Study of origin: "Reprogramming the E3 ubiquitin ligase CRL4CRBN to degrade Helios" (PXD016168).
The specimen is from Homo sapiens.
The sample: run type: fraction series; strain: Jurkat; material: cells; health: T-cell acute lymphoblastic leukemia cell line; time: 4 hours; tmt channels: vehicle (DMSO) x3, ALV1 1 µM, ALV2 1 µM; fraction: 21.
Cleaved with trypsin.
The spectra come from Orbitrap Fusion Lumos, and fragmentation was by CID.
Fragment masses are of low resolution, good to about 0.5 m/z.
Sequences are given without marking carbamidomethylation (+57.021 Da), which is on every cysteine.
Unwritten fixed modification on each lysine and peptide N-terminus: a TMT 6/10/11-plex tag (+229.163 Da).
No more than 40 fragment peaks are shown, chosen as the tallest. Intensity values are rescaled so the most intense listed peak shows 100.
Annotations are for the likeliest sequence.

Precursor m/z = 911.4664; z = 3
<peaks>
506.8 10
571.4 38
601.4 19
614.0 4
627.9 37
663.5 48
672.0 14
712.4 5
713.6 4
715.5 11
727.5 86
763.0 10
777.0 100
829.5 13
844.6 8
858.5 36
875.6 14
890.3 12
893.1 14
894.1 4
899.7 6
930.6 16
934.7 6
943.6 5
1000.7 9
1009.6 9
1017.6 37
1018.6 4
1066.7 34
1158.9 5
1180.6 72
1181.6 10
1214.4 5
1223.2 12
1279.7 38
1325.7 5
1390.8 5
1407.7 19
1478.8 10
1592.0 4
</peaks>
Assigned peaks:
y5 601.4
y6 715.5
y7 829.5
y8 930.6
y9 1017.6
y10 1180.6
y12 1407.7
y13 1478.8
y14 1592.0
b5 712.4
b6 875.6
b7^2 506.8
b8^2 571.4
b9^2 627.9
b10 1325.7
b10^2 663.5
b11^2 727.5
b12^2 777.0
b13^2 858.5
b16^2 1009.6
b17^2 1066.7
b19^2 1158.9
b20^2 1223.2
b14-H2O^2 893.1
b15-H2O^2 943.6
b16-H2O^2 1000.7
y11 or b21^2 1279.7
y9 M+1 1018.6
y10 M+1 1181.6
Peptide: PLSNAYHELAQVYSTNNPSELR
Match confidence: secure, 99%
Chemical formula: C117[13C]4H187N32[15N]O39
Theoretical neutral mass: 2731.3768 Da
Explained intensity: 90%
Cleavages seen: 15 of 21
Protein match: COP9 signalosome complex subunit 3 (COPS3, Q9UNS2)
Position in protein: 255-276
Protein's organism: Homo sapiens
Precursor neutral mass: 2731.377 Da